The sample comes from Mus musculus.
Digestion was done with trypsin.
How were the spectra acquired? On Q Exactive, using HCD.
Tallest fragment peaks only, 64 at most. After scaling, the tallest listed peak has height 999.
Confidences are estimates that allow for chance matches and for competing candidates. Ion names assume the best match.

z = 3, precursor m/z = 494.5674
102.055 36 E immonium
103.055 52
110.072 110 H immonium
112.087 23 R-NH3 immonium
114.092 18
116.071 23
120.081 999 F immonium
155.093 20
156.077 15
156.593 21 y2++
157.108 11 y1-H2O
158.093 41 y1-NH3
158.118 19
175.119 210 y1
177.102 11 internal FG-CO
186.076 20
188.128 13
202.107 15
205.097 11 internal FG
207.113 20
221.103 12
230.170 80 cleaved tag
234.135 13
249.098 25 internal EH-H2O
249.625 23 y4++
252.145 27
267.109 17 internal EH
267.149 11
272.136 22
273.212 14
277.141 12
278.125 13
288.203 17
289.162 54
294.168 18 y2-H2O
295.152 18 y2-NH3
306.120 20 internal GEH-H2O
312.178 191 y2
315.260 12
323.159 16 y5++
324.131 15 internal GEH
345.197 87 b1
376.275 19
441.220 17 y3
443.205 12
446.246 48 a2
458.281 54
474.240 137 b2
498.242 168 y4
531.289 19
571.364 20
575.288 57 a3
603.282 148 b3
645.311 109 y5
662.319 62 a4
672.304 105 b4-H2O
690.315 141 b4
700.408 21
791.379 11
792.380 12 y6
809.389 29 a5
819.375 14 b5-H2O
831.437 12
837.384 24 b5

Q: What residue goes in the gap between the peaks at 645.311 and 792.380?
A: Observed 147.069, residue mass 147.068, matched to phenylalanine (F).

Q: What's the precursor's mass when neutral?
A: It is 1480.680 Da, since (m/z − 1.00728) × 3 gives that value.

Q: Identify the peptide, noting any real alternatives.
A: [TMT6plex]-DEESFFGEHR, high

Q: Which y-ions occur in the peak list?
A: y1, y2, y3, y4, y5 and y6.

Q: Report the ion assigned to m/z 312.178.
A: It is y2 at m/z 312.178: the last 2 residues (HR), charge 1+.

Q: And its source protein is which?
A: Alpha-ketoglutarate-dependent dioxygenase alkB homolog 7, mitochondrial (Alkbh7, Q9D6Z0), residues 182 to 191.